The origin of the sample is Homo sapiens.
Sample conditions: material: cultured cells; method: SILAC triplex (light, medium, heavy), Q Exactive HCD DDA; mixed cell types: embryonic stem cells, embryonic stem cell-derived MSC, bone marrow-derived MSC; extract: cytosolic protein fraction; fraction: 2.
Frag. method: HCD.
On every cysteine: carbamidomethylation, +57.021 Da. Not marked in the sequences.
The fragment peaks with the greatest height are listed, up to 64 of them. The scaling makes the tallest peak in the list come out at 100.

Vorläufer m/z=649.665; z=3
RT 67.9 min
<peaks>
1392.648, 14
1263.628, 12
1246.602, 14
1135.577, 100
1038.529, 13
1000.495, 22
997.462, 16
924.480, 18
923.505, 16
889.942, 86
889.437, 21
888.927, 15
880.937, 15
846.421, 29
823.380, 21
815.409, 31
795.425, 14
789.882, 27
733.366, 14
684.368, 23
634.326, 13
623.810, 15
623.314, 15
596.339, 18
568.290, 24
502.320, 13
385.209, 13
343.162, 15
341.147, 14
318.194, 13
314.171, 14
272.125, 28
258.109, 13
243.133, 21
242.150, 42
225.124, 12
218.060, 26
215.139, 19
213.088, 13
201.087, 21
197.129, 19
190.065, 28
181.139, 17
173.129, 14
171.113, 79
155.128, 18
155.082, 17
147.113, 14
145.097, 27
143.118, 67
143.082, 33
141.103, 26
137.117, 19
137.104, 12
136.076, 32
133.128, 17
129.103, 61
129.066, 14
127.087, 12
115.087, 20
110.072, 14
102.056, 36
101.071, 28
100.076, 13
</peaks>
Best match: VAAAELEQPDQAQSAYKK
Conf.: very high
Formula: C84H135N23O30
Calculated mass: 1945.9745 Da
Bond coverage: 10 of 17
From protein: Superkiller complex protein 3 (SKIC3, Q6PGP7)
Measured neutral mass: 1945.973 Da
Order not fixed by the main ion series: V1-A2, A4-L6, A12-Q13, S14-K17
Ion assignments: 1135.577 y10 | 171.113 b2 | 143.118 a2 | 129.103 y1-18 | 242.150 b3 | 102.056 Imm-E | 136.076 Imm-Y | 101.071 Imm-Q | 272.125 int AAE | 568.290 y10(2+) | 684.368 b7 | 596.339 y5 | 923.505 y8 | 888.927 y16(2+) | 623.314 y11-18(2+) | 623.810 y11-17(2+) | 343.162 int AAAE | 147.113 y1 | 795.425 y7 | 1246.602 y11-17 | 341.147 int QPD | 314.171 int AEL | 1392.648 y12 | 1038.529 y9 | 385.209 int AAEL | 1263.628 y11